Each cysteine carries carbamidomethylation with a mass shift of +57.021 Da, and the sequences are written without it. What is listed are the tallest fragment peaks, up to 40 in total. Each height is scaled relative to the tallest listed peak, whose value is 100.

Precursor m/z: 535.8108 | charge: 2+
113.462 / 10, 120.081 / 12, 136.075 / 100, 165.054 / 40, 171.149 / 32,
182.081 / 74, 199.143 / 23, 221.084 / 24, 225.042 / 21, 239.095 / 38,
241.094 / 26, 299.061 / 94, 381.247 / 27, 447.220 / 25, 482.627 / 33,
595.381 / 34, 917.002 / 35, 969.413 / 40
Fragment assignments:
ion	m/z
imm Y	136.075
a(2)	171.149
y(1)	182.081
b(2)	199.143
b(4)-H2O	381.247
b(6)-H2O	595.381
Rank 1: VVISLTYIY
Posterior probability: 70%
Neutral mass: 1069.607 Da

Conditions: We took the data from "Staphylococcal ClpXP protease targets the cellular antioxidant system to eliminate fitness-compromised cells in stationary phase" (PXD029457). The sample is from Staphylococcus aureus. 100 µg protein reduced (DTT), alkylated (iodoacetamide), trypsin digested, C18 cleaned; 500 ng on 50 cm PepMap C18 nanoLC, 155 min gradient; Orbitrap Fusion Lumos DDA, HCD, MS1 120k, MS2 30k. Digestion: trypsin. Acquired on Orbitrap Fusion Lumos.